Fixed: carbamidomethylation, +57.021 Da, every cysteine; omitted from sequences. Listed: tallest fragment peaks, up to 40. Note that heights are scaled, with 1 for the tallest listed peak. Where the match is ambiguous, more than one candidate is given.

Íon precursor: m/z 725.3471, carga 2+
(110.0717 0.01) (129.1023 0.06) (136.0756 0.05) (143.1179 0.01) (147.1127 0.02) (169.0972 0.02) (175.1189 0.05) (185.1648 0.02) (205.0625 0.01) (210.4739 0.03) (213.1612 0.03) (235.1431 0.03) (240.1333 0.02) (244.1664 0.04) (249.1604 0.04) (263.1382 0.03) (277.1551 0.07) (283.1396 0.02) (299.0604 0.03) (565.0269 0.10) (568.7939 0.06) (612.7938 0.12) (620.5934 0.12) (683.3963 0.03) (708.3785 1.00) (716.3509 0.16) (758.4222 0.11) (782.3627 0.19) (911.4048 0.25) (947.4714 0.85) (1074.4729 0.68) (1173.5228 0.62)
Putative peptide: LYVYETSTSGSSR
Conf.: 0.90
Modified residues: none | Molecular formula: C62H96N16O24 | Mass error: +0.9 ppm | Backbone bonds with an ion: 5 of 12 | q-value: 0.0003 | Protein match: Anamorsin homolog (CHLRE_11g475350v5, A0A2K3D8B6) | Position in protein: 77-89 | Measured neutral mass: 1448.680 Da
Matched peaks: 136.08 -> imm. Y, 175.12 -> y(1), 235.14 -> YV-CO internal, 249.16 -> a(2), 263.14 -> YV internal, 277.16 -> b(2), 782.36 -> y(8), 911.40 -> y(9), 1074.47 -> y(10)

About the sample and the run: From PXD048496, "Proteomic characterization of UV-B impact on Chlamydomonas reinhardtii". Species sampled: Chlamydomonas reinhardtii. Recorded for this sample: material: cells, membrane-enriched pellet; treatment: control (UV-B blocked); time: 16 h; medium: High Salt Medium. Peptides were produced with trypsin as the protease. For these measurements the instrument was Q Exactive HF.